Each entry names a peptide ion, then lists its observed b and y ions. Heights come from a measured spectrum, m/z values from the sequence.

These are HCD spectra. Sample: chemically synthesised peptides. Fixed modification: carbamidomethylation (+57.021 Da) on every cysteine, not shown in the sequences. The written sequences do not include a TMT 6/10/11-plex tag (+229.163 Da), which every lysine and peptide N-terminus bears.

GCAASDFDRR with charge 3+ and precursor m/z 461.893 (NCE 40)
166.114	100	y2²⁺
175.119	85	y1
223.627	5	y3²⁺
287.192	13	b1
297.161	55	y4²⁺
331.220	15	y2
354.675	2	y5²⁺
398.191	3	y6²⁺
433.709	3	y7²⁺
447.222	82	b2
469.228	3	y8²⁺
518.259	55	b3
549.243	3	y9²⁺
589.297	20	b4
593.315	3	y4
676.329	6	b5
708.342	1	y5
791.356	22	b6
795.374	2	y6
937.449	1	y8
938.424	1	b7
1053.451	6	b8

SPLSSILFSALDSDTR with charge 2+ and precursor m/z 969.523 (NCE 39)
175.119	11	y1
276.167	100	y2
317.202	48	b1
391.194	2	y3
414.255	1	b2
478.226	36	y4
527.339	10	b3
593.253	4	y5
614.371	9	b4
701.403	16	b5
706.337	2	y6
777.374	3	y7
814.487	15	b6
864.406	7	y8
927.571	13	b7
1011.474	8	y9
1074.640	5	b8
1124.558	8	y10
1161.672	3	b9
1232.709	1	b10
1237.642	2	y11
1324.674	3	y12
1411.706	4	y13
1460.820	2	b12
1621.843	6	y15
1662.879	1	b14

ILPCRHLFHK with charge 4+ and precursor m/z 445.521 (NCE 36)
257.171	62	y2²⁺
304.187	1	y5³⁺
330.705	7	y3²⁺
336.199	6	b6³⁺
343.254	31	b1
376.276	100	y1
387.247	2	y4²⁺
435.265	43	b5²⁺
441.915	4	y8³⁺
455.777	3	y5²⁺
456.338	29	b2
479.610	2	y9³⁺
503.795	64	b6²⁺
513.335	50	y2
533.827	3	y6²⁺
560.337	49	b7²⁺
613.843	4	y7²⁺
633.871	32	b8²⁺
660.403	13	y3
662.369	19	y8²⁺
702.400	2	b9²⁺
713.422	4	b4
718.911	5	y9²⁺
773.487	3	y4
869.523	5	b5
910.546	1	y5
1006.582	3	b6

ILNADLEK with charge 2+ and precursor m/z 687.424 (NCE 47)
343.254	100	b1
376.276	47	y1
456.338	30	b2
505.318	15	y2
570.381	23	b3
618.402	21	y3
641.418	6	b4
733.429	6	y4
756.445	34	b5
804.466	4	y5
869.529	3	b6
918.509	4	y6
998.572	2	b7
1031.593	3	y7

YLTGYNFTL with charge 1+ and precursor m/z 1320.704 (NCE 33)
233.150	2	y2
393.234	100	b1
506.318	83	b2
607.365	62	b3
664.387	63	b4
815.393	1	y7
827.450	47	b5
928.477	1	y8
941.493	61	b6
1088.561	27	b7
1189.609	13	b8

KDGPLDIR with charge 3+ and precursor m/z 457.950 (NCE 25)
175.119	4	y1
288.203	87	y2
351.731	17	b2²⁺
380.242	1	b3²⁺
485.310	1	b5²⁺
542.824	100	b6²⁺
599.366	2	b7²⁺
670.388	3	y6

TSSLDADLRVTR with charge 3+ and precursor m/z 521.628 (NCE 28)
175.119	5	y1
276.167	2	y2
322.714	100	y5²⁺
331.218	2	b1
375.235	4	y3
415.746	23	y7²⁺
418.250	2	b2
505.282	7	b3
594.825	1	b9²⁺
616.833	2	y11²⁺
618.366	3	b4
694.883	2	b11²⁺
733.393	20	b5
804.430	2	b6
919.457	28	b7

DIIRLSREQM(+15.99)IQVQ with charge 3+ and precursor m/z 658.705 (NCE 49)
147.076	83	y1
246.145	11	y2
345.197	100	b1
364.237	20	b4²⁺
420.779	8	b5²⁺
458.281	65	b2
464.295	6	b6²⁺
542.345	10	b7²⁺
571.365	25	b3
606.867	53	b8²⁺
670.896	12	b9²⁺
927.582	5	b6

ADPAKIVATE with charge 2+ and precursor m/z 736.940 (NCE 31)
249.108	3	y2
301.207	10	b1
416.234	100	b2
471.295	14	b5²⁺
527.837	29	b6²⁺
529.326	1	y8²⁺
577.371	66	b7²⁺
584.324	2	b4
612.889	55	b8²⁺
663.413	31	b9²⁺
889.556	2	y6
1057.646	47	y8
1153.734	1	b7
1172.672	4	y9

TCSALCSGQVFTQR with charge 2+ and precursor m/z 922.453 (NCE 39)
175.119	95	y1
303.178	23	y2
331.218	66	b1
404.225	19	y3
491.249	42	b2
551.294	26	y4
578.281	54	b3
649.318	100	b4
762.402	88	b5
778.421	8	y6
835.442	22	y7
1009.464	13	b7
1066.486	24	b8
1082.505	32	y9
1194.544	39	b9
1195.589	32	y10
1266.626	14	y11
1293.613	11	b10
1353.658	15	y12
1513.689	15	y13
1669.788	4	b13

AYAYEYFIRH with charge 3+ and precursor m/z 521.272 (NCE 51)
156.077	31	y1
301.207	82	b1
312.178	6	y2
425.262	8	y3
464.271	100	b2
535.308	62	b3
572.330	9	y4
698.371	9	b4
735.394	3	y5
827.414	3	b5
864.436	1	y6